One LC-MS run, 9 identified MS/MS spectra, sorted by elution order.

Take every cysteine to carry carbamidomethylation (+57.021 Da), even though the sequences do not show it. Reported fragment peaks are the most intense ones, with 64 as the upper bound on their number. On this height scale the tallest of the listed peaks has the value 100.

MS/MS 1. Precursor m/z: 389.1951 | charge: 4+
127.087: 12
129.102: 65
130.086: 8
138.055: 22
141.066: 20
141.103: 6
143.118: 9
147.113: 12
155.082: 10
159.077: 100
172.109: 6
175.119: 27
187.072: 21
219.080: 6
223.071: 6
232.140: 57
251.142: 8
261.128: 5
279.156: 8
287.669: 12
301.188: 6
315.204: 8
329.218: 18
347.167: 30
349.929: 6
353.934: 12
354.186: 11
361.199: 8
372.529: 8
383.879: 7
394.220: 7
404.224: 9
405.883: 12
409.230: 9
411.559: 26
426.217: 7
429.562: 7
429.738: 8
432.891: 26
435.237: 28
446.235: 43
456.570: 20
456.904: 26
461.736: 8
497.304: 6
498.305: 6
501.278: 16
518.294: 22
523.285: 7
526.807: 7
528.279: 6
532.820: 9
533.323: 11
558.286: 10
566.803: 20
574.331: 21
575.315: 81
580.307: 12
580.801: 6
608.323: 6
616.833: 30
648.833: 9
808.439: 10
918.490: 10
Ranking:
- DAAM[Oxidation]NARPHKVDGR (prob. 0.99)
Cleavages seen: 10 of 13
Assigned peaks:
159.077	a2
175.119	y1
187.072	b2
219.080	internal-AM[Oxidation]
232.140	y2
279.156	y5-NH3 2+
287.669	y5 2+
347.167	y3
383.879	y10 3+
432.891	y11 3+
446.235	y4
456.570	y12 3+
456.904	y12 3+ isotope
518.294	y9 2+
566.803	y10-NH3 2+
574.331	y5
575.315	y10 2+
616.833	y11-CH4SO 2+
648.833	y11 2+
808.439	y7

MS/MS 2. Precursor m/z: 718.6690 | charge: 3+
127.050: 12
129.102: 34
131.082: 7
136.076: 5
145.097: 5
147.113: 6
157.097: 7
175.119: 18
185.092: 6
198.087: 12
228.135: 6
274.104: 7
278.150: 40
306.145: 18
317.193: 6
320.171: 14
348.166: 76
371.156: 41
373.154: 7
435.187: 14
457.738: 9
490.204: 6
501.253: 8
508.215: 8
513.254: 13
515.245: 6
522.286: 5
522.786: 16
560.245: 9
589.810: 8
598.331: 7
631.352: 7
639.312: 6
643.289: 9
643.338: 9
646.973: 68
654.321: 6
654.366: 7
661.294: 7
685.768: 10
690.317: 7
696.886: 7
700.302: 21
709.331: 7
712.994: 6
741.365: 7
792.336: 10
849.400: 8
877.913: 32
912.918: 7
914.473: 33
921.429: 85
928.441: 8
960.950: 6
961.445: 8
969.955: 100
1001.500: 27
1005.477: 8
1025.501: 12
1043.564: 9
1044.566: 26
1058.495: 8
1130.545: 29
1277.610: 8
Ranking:
- [Carbamyl]-TAPSGSEYRHPGASDRPQPT (prob. 0.90)
Cleavages seen: 9 of 19
Assigned peaks:
136.076	Y immonium
198.087	b2-H2O
274.104	internal-GSE
513.254	y10 2+
598.331	y5
646.973	y18 3+
712.994	precursor-NH3 3+
741.365	y13 2+
849.400	y15 2+
877.913	y16 2+
912.918	y17-NH3 2+
921.429	y17 2+
928.441	y9
961.445	y18-NH3 2+
969.955	y18 2+
1005.477	y19 2+
1025.501	y10

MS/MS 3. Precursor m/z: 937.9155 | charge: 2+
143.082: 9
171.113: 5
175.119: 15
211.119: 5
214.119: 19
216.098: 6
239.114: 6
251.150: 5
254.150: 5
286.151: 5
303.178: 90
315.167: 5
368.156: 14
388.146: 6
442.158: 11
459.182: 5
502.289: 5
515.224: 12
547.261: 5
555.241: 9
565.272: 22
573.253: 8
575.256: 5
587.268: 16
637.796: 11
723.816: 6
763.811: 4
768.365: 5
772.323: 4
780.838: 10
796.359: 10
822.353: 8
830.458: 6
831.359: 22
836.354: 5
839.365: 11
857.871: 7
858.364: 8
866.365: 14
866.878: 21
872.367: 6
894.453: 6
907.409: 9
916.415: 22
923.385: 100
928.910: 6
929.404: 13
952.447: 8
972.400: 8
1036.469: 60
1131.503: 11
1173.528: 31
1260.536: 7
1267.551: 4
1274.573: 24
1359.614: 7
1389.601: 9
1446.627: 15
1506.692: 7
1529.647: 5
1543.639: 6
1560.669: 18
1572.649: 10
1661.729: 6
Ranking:
- [Carbamyl]-VATNGDTHLGGEDFDQR (prob. 0.99)
Cleavages seen: 13 of 16
Assigned peaks:
143.082	b1
171.113	internal-LG
175.119	y1
211.119	internal-TH-CO
214.119	b2
216.098	internal-TN
239.114	internal-TH
251.150	internal-HL
286.151	y2-NH3
303.178	y2
315.167	b3
388.146	internal-TNGD
547.261	y4-H2O
565.272	y4
587.268	y10 2+
637.796	y11 2+
723.816	y13 2+
772.323	y14-NH3 2+
780.838	y14 2+
831.359	y15 2+
839.365	b8
857.871	y16-H2O 2+
858.364	y16-NH3 2+
866.365	y7
866.878	y16 2+
923.385	y8
928.910	precursor-H2O 2+
929.404	precursor-NH3 2+
952.447	b9
1036.469	y9
1173.528	y10
1274.573	y11
1389.601	y12
1446.627	y13
1543.639	y14-NH3
1560.669	y14
1572.649	b15
1661.729	y15

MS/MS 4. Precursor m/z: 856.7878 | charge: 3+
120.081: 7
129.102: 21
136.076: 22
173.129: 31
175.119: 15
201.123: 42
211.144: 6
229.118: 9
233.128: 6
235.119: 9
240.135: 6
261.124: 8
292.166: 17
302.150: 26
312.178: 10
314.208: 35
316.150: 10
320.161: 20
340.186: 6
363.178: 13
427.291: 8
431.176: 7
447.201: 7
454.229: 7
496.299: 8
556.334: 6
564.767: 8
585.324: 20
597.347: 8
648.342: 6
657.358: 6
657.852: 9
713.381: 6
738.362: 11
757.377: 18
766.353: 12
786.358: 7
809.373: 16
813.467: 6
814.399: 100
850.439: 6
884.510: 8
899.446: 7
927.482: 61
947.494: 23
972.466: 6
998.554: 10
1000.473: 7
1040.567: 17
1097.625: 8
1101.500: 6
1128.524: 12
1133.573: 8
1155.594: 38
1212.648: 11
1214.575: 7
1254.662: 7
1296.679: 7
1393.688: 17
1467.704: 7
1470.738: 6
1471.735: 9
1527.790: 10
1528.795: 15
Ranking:
- SLLLEKEANVDTVDILGCTALHR as its M+1 isotope (prob. 0.90)
Cleavages seen: 19 of 22
Assigned peaks:
173.129	a2
175.119	y1
201.123	b2
229.118	internal-DI
312.178	y2
314.208	b3
316.150	internal-VDT
427.291	b4
431.176	internal-DTVD
496.299	y4
556.334	b5
597.347	y5
648.342	b12-H2O 2+
657.358	b12 2+
757.377	y6
813.467	b7
814.399	y7
884.510	b8
927.482	y8
998.554	b9
1040.567	y9
1097.625	b10
1155.594	y10
1212.648	b11
1254.662	y11
1296.679	b12-NH3
1470.738	y13
1471.735	y13 isotope
1527.790	b14
1528.795	b14 isotope

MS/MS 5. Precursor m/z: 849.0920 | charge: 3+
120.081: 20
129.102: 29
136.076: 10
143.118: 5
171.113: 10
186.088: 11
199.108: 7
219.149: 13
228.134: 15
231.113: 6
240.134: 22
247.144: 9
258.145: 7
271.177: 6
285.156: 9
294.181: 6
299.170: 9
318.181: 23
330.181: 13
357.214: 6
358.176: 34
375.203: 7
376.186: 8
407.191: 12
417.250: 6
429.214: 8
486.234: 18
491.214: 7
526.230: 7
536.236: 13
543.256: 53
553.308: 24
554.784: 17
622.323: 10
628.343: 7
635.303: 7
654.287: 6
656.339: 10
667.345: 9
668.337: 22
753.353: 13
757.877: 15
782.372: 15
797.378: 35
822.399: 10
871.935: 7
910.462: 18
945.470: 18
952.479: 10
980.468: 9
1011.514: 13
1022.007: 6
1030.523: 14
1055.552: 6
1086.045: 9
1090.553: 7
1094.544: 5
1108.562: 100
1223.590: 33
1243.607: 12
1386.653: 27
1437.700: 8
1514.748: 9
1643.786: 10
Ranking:
- [Gln->pyro-Glu]-QFVQGIFVEKYDPTIEDSYRK (prob. 0.99)
Cleavages seen: 15 of 20
Assigned peaks:
120.081	F immonium
129.102	y1-H2O
136.076	Y immonium
143.118	internal-GI-CO
171.113	internal-GI
186.088	internal-QG
199.108	internal-PT
219.149	internal-FV-CO
228.134	internal-VQ
231.113	a2
240.134	internal-EK-H2O
247.144	internal-FV
258.145	internal-EK
285.156	internal-VQG
299.170	internal-QGI
318.181	internal-GIF
330.181	a3
357.214	internal-VEK
358.176	b3
375.203	internal-FVQ
376.186	internal-FVE
407.191	internal-KYD
417.250	internal-GIFV
486.234	b4
526.230	b5-NH3
536.236	internal-EKYD
543.256	b5
553.308	y4
554.784	y9 2+
628.343	a6
656.339	b6
668.337	y5
757.877	y12 2+
797.378	y6
822.399	y13 2+
871.935	y14 2+
910.462	y7
945.470	y15 2+
1011.514	y8
1022.007	y17-NH3 2+
1030.523	y17 2+
1086.045	y18-NH3 2+
1090.553	y9-H2O
1094.544	y18 2+
1108.562	y9
1223.590	y10
1386.653	y11
1437.700	b12
1514.748	y12
1643.786	y13

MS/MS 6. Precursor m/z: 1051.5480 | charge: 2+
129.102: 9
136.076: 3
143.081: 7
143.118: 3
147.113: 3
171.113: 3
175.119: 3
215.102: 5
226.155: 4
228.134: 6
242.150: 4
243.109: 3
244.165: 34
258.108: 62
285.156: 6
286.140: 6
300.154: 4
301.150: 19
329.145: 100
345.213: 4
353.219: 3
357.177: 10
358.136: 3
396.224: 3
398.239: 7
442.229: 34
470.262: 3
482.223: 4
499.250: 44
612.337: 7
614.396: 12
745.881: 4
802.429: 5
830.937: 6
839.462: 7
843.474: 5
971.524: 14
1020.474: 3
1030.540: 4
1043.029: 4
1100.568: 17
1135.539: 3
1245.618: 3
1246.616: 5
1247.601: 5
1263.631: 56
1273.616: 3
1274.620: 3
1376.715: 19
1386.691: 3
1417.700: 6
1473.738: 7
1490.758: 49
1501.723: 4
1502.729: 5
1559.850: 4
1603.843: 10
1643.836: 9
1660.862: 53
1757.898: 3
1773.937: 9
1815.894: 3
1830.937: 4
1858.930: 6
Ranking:
- [Carbamyl]-VDALGLNIYEQNDRLTPK (prob. 0.99)
Cleavages seen: 15 of 17
Assigned peaks:
129.102	y1-H2O
136.076	Y immonium
143.081	b1
143.118	internal-LG-CO
147.113	y1
171.113	internal-LG
226.155	y2-H2O
228.134	internal-LN
242.150	internal-ALG
243.109	internal-QN
244.165	y2
258.108	b2
285.156	internal-GLN
300.154	internal-DAL
301.150	a3
329.145	b3
345.213	y3
357.177	internal-DALG
358.136	internal-QND
398.239	internal-LGLN
442.229	b4
499.250	b5
612.337	b6
614.396	y5
745.881	y12 2+
802.429	y13 2+
830.937	y14 2+
839.462	b8
843.474	y7
971.524	y8
1043.029	precursor-NH3 2+
1100.568	y9
1245.618	y10-H2O
1246.616	y10-NH3
1263.631	y10
1376.715	y11
1473.738	y12-NH3
1490.758	y12
1603.843	y13
1643.836	y14-NH3
1660.862	y14
1773.937	y15
1830.937	a16
1858.930	b16

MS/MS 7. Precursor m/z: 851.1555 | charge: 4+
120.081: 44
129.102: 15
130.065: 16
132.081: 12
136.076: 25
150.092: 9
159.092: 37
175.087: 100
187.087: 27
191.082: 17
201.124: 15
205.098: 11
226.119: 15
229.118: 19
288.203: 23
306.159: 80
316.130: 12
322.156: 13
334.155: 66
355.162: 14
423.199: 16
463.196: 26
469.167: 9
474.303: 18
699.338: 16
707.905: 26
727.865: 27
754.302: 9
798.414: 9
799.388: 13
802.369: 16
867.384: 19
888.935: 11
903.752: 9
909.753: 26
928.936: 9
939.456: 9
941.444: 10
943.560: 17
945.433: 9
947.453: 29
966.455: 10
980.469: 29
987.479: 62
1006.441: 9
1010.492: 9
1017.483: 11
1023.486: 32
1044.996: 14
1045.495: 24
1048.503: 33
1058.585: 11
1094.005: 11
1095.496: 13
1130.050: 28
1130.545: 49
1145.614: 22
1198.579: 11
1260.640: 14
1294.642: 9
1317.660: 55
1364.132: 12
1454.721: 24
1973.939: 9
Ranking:
- FWEVISDEHGIDPTGTYHGDSDLQLDRISV (prob. 0.99)
Cleavages seen: 16 of 29
Assigned peaks:
120.081	F immonium
136.076	Y immonium
159.092	W immonium
201.124	internal-IS
229.118	internal-EV
306.159	a2
316.130	internal-WE
334.155	b2
423.199	internal-HGID
463.196	b3
469.167	internal-SDEH
474.303	y4
727.865	y13 2+
799.388	y22 3+
909.753	y25 3+
943.560	y8
947.453	y26 3+
980.469	y27 3+
987.479	y18 2+
1006.441	b8
1023.486	y28 3+
1044.996	y19 2+
1045.495	y19 2+ isotope
1058.585	y9
1095.496	b29 3+
1130.050	y21 2+
1130.545	y21 2+ isotope
1145.614	y10
1198.579	y22 2+
1260.640	y11
1317.660	y12
1364.132	y25 2+
1454.721	y13
1973.939	y18

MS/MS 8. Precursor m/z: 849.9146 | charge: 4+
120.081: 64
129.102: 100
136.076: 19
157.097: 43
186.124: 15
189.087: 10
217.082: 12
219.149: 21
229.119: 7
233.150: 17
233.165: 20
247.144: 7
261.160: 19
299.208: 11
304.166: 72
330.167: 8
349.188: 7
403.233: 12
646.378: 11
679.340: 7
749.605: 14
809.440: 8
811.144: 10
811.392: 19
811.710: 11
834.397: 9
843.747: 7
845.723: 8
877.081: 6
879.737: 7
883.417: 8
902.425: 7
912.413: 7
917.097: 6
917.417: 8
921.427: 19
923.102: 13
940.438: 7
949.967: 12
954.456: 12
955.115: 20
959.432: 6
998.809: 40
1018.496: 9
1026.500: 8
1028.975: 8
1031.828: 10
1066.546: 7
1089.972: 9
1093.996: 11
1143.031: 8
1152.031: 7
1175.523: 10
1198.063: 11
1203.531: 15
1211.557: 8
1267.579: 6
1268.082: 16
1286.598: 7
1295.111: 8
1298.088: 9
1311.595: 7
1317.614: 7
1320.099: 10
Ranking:
- [Carbamyl]-LFVGGIKEDTEEHHLRDYFEEYGKIDTI (prob. 0.90)
Cleavages seen: 11 of 27
Assigned peaks:
120.081	F immonium
129.102	a1
136.076	Y immonium
157.097	b1
186.124	internal-GK
189.087	internal-DT-CO
217.082	internal-DT
219.149	internal-FV-CO
229.119	internal-ID
233.150	y2
247.144	internal-FV
299.208	internal-GIK
304.166	b2
330.167	y3-H2O
349.188	internal-YGK
403.233	b3
646.378	y6
679.340	y16 3+
809.440	y7
923.102	y22 3+
949.967	y15 2+
998.809	y25 3+
1018.496	y16 2+
1031.828	y26 3+
1198.063	y19 2+
1311.595	y21-NH3 2+
1320.099	y21 2+

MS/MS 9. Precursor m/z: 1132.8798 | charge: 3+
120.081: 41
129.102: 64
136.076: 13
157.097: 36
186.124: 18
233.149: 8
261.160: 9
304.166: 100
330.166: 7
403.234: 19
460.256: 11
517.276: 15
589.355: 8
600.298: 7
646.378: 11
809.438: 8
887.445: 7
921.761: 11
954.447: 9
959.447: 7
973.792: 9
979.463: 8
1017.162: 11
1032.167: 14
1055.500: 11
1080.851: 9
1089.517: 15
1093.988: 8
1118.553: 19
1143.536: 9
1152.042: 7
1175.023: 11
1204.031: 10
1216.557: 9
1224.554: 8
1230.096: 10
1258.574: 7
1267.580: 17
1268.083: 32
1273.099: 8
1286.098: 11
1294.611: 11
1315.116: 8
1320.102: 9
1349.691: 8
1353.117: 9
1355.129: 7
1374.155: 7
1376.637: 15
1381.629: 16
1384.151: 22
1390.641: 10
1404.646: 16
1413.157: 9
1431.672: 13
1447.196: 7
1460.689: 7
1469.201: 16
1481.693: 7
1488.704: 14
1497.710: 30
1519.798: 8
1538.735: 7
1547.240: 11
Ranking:
- [Carbamyl]-LFVGGIKEDTEEHHLRDYFEEYGKIDTI (prob. 0.90)
Cleavages seen: 12 of 27
Assigned peaks:
120.081	F immonium
129.102	a1
136.076	Y immonium
157.097	b1
186.124	internal-GK
233.149	y2
304.166	b2
330.166	y3-H2O
403.234	b3
460.256	b4
517.276	b5
589.355	y5
646.378	y6
809.438	y7
1080.851	y27 3+
1230.096	b20 2+
1286.098	b21-NH3 2+
1294.611	b21 2+
1320.102	y21 2+
1384.151	y22 2+
1404.646	b23 2+
1431.672	y23-H2O 2+
1460.689	y24-NH3 2+
1469.201	y24 2+
1481.693	b13-NH3
1488.704	y25-H2O 2+
1497.710	y25 2+
1538.735	y26-NH3 2+
1547.240	y26 2+

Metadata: Organism of origin: Homo sapiens. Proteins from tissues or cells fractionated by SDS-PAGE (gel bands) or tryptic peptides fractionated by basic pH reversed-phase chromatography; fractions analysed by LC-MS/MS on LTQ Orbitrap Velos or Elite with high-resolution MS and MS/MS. The sample: clinical group: histologically normal; time: adult; material: natural killer cells; extract: basic reversed-phase peptide fractionation; method: basic reversed-phase fractionation, LTQ Orbitrap Elite; fraction: 01. Fragmentation mode: HCD.